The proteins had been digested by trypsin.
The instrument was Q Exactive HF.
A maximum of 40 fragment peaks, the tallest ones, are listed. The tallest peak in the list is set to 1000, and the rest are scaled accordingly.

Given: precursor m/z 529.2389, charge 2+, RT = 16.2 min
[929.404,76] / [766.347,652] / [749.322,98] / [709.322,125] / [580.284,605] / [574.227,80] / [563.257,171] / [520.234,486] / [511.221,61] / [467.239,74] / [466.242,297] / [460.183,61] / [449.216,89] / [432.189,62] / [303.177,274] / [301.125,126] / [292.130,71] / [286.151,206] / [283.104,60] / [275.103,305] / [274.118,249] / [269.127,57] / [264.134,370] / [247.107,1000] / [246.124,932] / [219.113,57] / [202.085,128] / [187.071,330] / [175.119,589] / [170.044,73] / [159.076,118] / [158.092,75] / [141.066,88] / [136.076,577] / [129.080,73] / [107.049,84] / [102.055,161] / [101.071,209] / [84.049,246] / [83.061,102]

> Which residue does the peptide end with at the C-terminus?
It is arginine (R).

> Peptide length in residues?
8 residues.

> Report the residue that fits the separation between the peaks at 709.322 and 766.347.
Observed 57.025, residue mass 57.021, matched to glycine (G).

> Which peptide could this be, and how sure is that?
QYGENYQR
ID confidence: very high

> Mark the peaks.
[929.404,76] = y7 / [766.347,652] = y6 / [749.322,98] = y6-NH3 / [709.322,125] = y5 / [580.284,605] = y4 / [574.227,80] = b5-H2O / [563.257,171] = y4-NH3 / [520.234,486] = p-H2O++ / [511.221,61] = ? / [467.239,74] = ? / [466.242,297] = y3 / [460.183,61] = b4-H2O / [449.216,89] = y3-NH3 / [432.189,62] = ? / [303.177,274] = y2 / [301.125,126] = ? / [292.130,71] = b2 / [286.151,206] = y2-NH3 / [283.104,60] = ? / [275.103,305] = b2-NH3 / [274.118,249] = b2-H2O / [269.127,57] = ? / [264.134,370] = a2 / [247.107,1000] = ? / [246.124,932] = ? / [219.113,57] = ? / [202.085,128] = ? / [187.071,330] = internal-GE / [175.119,589] = y1 / [170.044,73] = ? / [159.076,118] = internal-GE-CO / [158.092,75] = y1-NH3 / [141.066,88] = ? / [136.076,577] = imm(Y) / [129.080,73] = ? / [107.049,84] = ? / [102.055,161] = imm(E) / [101.071,209] = a1 / [84.049,246] = ? / [83.061,102] = ?